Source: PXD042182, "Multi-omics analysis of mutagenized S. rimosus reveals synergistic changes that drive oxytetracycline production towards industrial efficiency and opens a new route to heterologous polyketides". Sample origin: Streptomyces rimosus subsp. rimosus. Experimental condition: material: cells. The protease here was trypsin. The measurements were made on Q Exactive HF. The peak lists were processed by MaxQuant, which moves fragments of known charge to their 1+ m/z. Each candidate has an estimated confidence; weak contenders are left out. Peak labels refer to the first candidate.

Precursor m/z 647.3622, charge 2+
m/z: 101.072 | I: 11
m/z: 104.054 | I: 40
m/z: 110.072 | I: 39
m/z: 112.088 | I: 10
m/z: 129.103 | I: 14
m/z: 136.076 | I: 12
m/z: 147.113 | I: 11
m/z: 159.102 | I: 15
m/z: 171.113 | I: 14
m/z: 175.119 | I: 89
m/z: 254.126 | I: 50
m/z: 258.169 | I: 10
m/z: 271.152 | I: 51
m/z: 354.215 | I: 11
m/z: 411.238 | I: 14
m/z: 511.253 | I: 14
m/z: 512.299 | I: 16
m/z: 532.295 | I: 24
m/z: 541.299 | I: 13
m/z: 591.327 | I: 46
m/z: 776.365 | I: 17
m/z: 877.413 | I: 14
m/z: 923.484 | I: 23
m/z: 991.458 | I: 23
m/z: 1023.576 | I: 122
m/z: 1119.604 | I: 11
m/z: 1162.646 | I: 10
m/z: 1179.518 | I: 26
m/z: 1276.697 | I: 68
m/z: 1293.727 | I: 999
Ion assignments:
m/z 175.119: y1
m/z 1023.576: y10
m/z 271.152: b2
m/z 923.484: b9
m/z 1119.604: b11
m/z 354.215: y3-NH3
m/z 411.238: y4-NH3
m/z 1162.646: y11-NH3
m/z 254.126: b2-NH3
m/z 1293.727: precursor
m/z 112.088: imm R-NH3
Best hit: NRPGGVVWGPVR
How sure: 0.90
Calculated monoisotopic mass: 1292.7102 Da; Protein: DSBA-like thioredoxin domain protein (SRIMR7_26945, A0ABY3Z649); Residues the ladder does not order: N1-R2, P3-G9, P10-V11